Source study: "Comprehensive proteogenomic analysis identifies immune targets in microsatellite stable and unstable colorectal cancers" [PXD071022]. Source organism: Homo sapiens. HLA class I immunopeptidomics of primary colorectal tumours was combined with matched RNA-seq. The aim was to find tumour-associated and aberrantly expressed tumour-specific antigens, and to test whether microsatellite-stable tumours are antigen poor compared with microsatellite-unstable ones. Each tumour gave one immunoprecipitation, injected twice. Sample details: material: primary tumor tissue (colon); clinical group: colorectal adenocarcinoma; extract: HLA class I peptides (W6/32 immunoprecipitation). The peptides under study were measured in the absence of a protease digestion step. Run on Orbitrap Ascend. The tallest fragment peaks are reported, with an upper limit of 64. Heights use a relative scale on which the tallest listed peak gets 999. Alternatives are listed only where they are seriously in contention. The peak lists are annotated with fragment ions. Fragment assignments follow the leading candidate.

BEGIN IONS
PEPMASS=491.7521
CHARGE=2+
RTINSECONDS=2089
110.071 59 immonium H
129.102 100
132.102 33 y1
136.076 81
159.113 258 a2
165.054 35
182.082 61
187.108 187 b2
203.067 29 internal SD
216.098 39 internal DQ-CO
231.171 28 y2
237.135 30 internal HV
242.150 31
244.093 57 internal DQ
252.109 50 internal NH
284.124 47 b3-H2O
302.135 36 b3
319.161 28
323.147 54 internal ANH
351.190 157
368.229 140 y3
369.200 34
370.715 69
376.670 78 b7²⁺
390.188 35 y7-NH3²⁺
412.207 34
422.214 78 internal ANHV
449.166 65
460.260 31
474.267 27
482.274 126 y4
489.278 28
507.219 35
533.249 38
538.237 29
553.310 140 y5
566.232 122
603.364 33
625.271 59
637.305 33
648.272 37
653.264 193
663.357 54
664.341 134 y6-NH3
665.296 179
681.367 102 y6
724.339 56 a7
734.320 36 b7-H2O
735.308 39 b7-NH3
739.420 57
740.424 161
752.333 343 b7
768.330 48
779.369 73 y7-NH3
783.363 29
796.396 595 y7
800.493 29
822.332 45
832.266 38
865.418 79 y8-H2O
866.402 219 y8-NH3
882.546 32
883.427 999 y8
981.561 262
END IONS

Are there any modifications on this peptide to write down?
No, none to report.

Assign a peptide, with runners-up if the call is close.
VSDQANHVL
Certainty: very high, 99%

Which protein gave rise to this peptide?
Kinesin-like protein KIF21A (KIF21A, Q7Z4S6), residues 457 to 465.

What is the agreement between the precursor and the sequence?
The error is +1.7 ppm relative to the theoretical m/z of 491.7513.

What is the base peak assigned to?
The peak at m/z 883.427 is y8: the last 8 residues (SDQANHVL), charge 1+.

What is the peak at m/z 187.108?
The peak at m/z 187.108 is assigned to b2, which represents the first 2 residues (VS), charge 1+.